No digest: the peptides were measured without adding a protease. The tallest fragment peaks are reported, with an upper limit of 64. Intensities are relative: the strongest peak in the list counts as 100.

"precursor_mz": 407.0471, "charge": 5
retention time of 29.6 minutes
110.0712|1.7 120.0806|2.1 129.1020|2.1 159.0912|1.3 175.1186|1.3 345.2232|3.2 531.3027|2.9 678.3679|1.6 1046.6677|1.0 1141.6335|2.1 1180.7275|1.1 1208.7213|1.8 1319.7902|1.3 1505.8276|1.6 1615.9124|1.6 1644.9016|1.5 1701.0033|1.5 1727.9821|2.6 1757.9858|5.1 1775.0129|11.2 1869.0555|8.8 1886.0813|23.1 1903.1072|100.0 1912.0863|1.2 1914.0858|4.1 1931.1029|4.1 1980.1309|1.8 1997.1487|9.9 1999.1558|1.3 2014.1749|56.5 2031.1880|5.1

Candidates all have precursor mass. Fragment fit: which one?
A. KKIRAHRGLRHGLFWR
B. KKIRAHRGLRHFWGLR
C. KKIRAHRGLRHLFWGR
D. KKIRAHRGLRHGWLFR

B; KKIRAHRGLRHFWGLR. b and y ions matched to peaks: 7 for A, 9 for B, 7 for C and 7 for D.

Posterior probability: 0.99
Peak assignments: 175.1186 is y(1) | 345.2232 is y(3) | 531.3027 is y(4) | 678.3679 is y(5) | 1141.6335 is y(9) | 1505.8276 is y(12) | 1775.0129 is y(14) | 1903.1072 is y(15) | 129.1020 is b(2)++ | 1644.9016 is y(13)-NH3 | 1757.9858 is y(14)-NH3 | 1886.0813 is y(15)-NH3 | 110.0712 is Imm-H | 120.0806 is Imm-F | 159.0912 is Imm-W